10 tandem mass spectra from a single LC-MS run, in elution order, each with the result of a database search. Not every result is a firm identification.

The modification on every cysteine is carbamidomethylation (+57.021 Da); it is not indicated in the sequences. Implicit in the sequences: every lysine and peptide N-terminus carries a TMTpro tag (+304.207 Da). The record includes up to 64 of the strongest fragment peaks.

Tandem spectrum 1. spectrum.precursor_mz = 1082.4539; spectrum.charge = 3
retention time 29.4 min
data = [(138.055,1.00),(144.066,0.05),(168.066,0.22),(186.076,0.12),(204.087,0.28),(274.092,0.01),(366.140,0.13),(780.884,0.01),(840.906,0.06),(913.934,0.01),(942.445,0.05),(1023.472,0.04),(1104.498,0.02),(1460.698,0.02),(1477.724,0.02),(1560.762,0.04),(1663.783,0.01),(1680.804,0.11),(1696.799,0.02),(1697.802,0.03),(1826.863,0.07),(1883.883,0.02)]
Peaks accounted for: none
Candidates: no reliable match

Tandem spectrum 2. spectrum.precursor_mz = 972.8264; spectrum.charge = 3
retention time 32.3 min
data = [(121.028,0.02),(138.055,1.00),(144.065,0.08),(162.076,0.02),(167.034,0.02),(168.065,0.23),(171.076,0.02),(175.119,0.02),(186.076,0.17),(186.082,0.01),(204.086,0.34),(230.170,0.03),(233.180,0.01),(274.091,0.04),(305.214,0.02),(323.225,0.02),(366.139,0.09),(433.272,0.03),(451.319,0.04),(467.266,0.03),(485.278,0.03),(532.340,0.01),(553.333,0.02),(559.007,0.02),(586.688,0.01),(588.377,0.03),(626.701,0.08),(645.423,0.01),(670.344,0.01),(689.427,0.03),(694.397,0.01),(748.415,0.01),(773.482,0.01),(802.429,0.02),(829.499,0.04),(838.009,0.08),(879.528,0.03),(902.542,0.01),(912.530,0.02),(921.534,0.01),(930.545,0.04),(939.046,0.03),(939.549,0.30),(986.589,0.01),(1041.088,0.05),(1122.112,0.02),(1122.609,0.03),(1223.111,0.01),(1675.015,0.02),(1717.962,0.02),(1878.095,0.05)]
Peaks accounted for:
451.319  y1+ +K
588.377  y2+ +H
689.427  y3+ +T
902.542  y5+ +NV
433.272  b1+ +Q
532.340  b2+ +V
645.423  b3+ +I
773.482  b4+ +Q
986.589  b6+ +NV
138.055  ox HexNAc fragment
144.065  ox HexNAc fragment
168.065  ox HexNAc-2H2O
186.076  ox HexNAc-H2O
204.086  ox HexNAc
366.139  ox HexHexNAc
559.007  Y0+++
626.701  Y1+++
694.397  Y2+++
748.415  Y3+++
802.429  Y4+++
838.009  Y0++
939.549  Y1++
1041.088  Y2++
1122.112  Y3++
1675.015  Y0+
1878.095  Y1+
305.214  intact tag
1122.609  Y3++ isotope
Candidates:
1) QVIQNVTHK with an N-glycan of about 1241 Da, composition not settled, 90%

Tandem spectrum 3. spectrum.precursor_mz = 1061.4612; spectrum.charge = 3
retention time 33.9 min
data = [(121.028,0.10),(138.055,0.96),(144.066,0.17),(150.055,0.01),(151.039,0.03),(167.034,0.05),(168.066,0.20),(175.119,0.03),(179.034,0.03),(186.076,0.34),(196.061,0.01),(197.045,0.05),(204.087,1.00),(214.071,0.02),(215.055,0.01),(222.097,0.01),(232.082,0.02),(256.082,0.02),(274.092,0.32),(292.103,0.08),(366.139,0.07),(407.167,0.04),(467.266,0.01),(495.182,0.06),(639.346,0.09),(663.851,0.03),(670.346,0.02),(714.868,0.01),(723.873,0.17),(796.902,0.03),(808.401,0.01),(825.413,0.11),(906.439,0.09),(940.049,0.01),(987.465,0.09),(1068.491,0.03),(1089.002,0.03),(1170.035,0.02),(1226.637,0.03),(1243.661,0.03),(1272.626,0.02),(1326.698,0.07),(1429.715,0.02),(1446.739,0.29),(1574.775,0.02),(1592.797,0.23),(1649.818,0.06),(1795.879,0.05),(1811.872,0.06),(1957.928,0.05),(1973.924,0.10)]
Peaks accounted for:
175.119  y1+ +R
639.346  y5+
138.055  ox HexNAc fragment
144.066  ox HexNAc fragment
168.066  ox HexNAc-2H2O
186.076  ox HexNAc-H2O
204.087  ox HexNAc
274.092  ox NeuAc-H2O
292.103  ox NeuAc
366.139  ox HexHexNAc
723.873  Y1++
796.902  Y1+Fuc++
825.413  Y2++
906.439  Y3++
987.465  Y4++
1068.491  Y5++
1243.661  Y0+
1446.739  Y1+
1592.797  Y1+Fuc+
1649.818  Y2+
1795.879  Y2+Fuc+
1811.872  Y3+
1973.924  Y4+
Candidates:
1) AN(HexNAc5Hex3Fuc1NeuAc1)DTSYIR, 90%
Precursor mass error: +0.1 ppm; Protein: Mimecan (OGN, P20774); Position in protein: 257-264

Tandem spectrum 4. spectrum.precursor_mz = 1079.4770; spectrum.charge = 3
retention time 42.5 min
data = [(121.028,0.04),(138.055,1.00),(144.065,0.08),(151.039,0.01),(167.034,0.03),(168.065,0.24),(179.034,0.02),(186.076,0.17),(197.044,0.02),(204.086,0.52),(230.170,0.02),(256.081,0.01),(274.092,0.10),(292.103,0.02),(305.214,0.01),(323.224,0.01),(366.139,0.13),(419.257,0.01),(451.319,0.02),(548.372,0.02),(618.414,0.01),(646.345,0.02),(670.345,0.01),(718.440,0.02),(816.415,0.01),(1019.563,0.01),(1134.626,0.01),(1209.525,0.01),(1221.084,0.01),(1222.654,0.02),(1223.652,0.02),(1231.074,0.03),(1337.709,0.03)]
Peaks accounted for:
618.414  b3+ +SII
1019.563  b7+
138.055  ox HexNAc fragment
144.065  ox HexNAc fragment
168.065  ox HexNAc-2H2O
186.076  ox HexNAc-H2O
204.086  ox HexNAc
366.139  ox HexHexNAc
1134.626  Y0+
1337.709  Y1+
305.214  intact tag
Candidates:
1) SIINATDP carrying about 2102 Da of N-glycan of unsettled composition, 90%

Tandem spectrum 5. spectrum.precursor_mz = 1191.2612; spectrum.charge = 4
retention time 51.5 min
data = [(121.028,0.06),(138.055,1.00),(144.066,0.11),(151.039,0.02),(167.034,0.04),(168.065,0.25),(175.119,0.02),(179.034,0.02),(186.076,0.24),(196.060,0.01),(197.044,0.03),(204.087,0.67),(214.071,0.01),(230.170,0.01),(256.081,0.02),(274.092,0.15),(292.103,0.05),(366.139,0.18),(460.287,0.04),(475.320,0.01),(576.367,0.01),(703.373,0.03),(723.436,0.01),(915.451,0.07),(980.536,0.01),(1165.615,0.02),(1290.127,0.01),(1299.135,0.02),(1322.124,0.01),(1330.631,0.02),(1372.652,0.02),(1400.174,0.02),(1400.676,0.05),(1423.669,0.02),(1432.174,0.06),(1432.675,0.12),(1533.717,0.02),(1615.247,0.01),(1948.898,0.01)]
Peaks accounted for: none
Candidates: none found

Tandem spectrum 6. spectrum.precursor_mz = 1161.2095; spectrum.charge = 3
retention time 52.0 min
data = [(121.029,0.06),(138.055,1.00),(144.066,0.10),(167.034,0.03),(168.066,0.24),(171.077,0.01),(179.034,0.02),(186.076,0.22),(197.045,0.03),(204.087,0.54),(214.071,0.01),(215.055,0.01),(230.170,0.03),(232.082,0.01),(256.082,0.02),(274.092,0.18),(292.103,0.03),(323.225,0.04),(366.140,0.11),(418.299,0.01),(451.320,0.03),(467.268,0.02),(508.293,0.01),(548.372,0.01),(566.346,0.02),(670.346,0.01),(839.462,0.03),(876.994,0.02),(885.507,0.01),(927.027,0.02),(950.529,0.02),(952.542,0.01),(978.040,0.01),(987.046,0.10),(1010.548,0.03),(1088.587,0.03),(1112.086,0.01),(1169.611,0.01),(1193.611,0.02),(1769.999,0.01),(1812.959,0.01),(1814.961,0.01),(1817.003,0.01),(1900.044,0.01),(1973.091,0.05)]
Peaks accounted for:
451.320  y1+ +K
566.346  y2+ +D
839.462  y4+ +CI
952.542  y5+ +I
138.055  ox HexNAc fragment
144.066  ox HexNAc fragment
168.066  ox HexNAc-2H2O
186.076  ox HexNAc-H2O
204.087  ox HexNAc
274.092  ox NeuAc-H2O
292.103  ox NeuAc
366.140  ox HexHexNAc
885.507  Y0++
987.046  Y1++
1088.587  Y2++
1169.611  Y3++
1769.999  Y0+
1973.091  Y1+
Candidates:
1) N(HexNAc3Hex5NeuAc1)VTAQICIDK as its M+1 isotope, 90%
Protein: Collagen alpha-1(VI) chain (COL6A1, P12109); Position in protein: 804-813

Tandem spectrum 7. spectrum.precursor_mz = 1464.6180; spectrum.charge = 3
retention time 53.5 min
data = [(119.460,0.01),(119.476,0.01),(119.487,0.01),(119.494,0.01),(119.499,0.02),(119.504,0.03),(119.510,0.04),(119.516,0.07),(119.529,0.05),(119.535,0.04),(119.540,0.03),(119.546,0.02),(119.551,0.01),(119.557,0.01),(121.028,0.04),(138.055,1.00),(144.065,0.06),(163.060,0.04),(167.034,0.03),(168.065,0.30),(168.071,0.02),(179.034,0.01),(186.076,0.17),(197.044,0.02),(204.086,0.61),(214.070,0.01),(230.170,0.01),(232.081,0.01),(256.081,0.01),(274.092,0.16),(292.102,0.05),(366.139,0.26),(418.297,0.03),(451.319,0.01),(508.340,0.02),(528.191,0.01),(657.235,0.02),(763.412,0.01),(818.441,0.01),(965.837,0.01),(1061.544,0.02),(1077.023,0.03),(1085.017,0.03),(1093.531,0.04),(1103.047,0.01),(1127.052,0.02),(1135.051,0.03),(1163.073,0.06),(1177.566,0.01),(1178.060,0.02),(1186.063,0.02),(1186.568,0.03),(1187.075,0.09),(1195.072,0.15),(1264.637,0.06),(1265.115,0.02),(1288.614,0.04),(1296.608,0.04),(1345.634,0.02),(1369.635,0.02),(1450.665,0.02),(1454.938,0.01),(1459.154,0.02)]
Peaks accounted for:
451.319  y1+ +K
508.340  y2+ +G
818.441  y4+ +YM(ox)
418.297  b1+ +I
763.412  b4+ +SEE
138.055  ox HexNAc fragment
144.065  ox HexNAc fragment
168.065  ox HexNAc-2H2O
186.076  ox HexNAc-H2O
204.086  ox HexNAc
274.092  ox NeuAc-H2O
292.102  ox NeuAc
366.139  ox HexHexNAc
528.191  ox Hex2HexNAc
657.235  ox HexHexNAcNeuAc
1093.531  Y0++
1195.072  Y1++
1296.608  Y2++
Candidates:
1) ISEEN(HexNAc4Hex5NeuAc2)ETTCYM(ox)GK as its M+1 isotope, 90%
Protein: Complement factor H (CFH, P08603); Position in protein: 907-919

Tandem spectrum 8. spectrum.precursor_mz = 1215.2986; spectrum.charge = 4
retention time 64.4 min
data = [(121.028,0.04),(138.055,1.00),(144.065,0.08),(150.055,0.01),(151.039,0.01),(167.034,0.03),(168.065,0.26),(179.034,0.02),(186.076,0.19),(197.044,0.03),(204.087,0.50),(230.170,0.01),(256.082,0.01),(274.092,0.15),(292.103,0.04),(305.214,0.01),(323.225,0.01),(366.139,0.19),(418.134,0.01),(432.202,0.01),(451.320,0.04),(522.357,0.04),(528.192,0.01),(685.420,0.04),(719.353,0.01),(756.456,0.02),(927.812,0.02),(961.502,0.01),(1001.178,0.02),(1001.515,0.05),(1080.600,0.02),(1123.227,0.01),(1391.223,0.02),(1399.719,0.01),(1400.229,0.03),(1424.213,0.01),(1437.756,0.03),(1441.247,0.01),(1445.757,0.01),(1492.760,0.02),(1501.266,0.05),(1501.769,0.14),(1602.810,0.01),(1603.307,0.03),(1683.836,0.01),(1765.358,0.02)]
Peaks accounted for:
451.320  y1+ +K
522.357  y2+ +A
685.420  y3+ +Y
756.456  y4+ +A
1080.600  b6+
1437.756  b9+ +LED
138.055  ox HexNAc fragment
144.065  ox HexNAc fragment
168.065  ox HexNAc-2H2O
186.076  ox HexNAc-H2O
204.087  ox HexNAc
274.092  ox NeuAc-H2O
292.103  ox NeuAc
366.139  ox HexHexNAc
528.192  ox Hex2HexNAc
1001.178  Y1+++
1399.719  Y0++
1501.266  Y1++
1602.810  Y2++
1683.836  Y3++
305.214  intact tag
1001.515  Y1+++ isotope
1400.229  Y0++ isotope
1501.769  Y1++ isotope
1603.307  Y2++ isotope
Candidates:
1) YELRVDLEDFENNTAYAK with an N-glycan of about 2060 Da, composition not settled, 90%

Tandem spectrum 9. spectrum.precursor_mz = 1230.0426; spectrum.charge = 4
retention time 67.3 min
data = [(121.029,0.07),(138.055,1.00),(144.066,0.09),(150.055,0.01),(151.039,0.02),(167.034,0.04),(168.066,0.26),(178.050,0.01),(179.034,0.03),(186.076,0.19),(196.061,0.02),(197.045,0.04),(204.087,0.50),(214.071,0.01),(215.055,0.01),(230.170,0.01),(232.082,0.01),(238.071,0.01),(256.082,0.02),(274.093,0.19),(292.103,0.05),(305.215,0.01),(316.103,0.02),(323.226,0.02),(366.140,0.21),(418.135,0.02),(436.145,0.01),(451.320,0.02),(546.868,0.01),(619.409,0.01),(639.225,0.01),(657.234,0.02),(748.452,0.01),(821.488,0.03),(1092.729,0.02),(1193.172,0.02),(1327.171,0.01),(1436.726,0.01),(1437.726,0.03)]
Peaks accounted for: none
Candidates: unassigned

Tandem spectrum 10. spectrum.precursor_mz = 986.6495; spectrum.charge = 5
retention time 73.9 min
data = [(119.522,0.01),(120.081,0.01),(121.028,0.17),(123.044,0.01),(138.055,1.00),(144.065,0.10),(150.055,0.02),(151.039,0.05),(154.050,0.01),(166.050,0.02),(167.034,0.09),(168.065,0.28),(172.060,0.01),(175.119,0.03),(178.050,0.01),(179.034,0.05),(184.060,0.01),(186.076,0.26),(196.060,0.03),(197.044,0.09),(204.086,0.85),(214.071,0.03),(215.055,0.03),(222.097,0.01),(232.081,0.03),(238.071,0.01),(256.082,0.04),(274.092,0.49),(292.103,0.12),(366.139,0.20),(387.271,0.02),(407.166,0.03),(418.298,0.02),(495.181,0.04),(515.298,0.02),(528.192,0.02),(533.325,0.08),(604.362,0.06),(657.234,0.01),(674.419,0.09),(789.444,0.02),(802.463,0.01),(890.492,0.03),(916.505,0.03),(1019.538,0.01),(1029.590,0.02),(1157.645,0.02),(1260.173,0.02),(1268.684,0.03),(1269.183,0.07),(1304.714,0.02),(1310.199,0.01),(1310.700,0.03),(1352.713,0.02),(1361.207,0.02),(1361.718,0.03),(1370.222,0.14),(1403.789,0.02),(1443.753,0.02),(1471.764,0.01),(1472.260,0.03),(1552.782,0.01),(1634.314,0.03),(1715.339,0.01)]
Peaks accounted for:
175.119  y1+ +R
387.271  y3+ +LV
674.419  y6+ +STV
789.444  y7+ +D
890.492  y8+ +T
1019.538  y9+ +E
418.298  b1+ +L
533.325  b2+ +D
604.362  b3+ +A
802.463  b5+ +PT
916.505  b6+ +N
1029.590  b7+ +L
1157.645  b8+ +Q
1304.714  b9+ +F
1403.789  b10+ +V
138.055  ox HexNAc fragment
144.065  ox HexNAc fragment
168.065  ox HexNAc-2H2O
186.076  ox HexNAc-H2O
204.086  ox HexNAc
274.092  ox NeuAc-H2O
292.103  ox NeuAc
366.139  ox HexHexNAc
528.192  ox Hex2HexNAc
657.234  ox HexHexNAcNeuAc
1268.684  Y0++
1370.222  Y1++
1471.764  Y2++
1552.782  Y3++
120.081  imm F
1269.183  Y0++ isotope
1472.260  Y2++ isotope
Candidates:
1) LDAPTNLQFVNETDSTVLVR plus an N-glycan near 2393 Da; its composition is open, 90%

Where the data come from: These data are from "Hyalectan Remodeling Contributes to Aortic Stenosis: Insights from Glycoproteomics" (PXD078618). The sample was obtained from Homo sapiens. Recorded for this sample: material: aortic valve leaflet; extract: guanidine HCl extract, glycopeptide enriched (HILIC-Z); multiplexed groups: control valve, noncalcified and calcified regions of diseased valve, pooled reference. Digestion of the proteins employed trypsin. The instrument in this experiment was Orbitrap Ascend; ions were fragmented by HCD.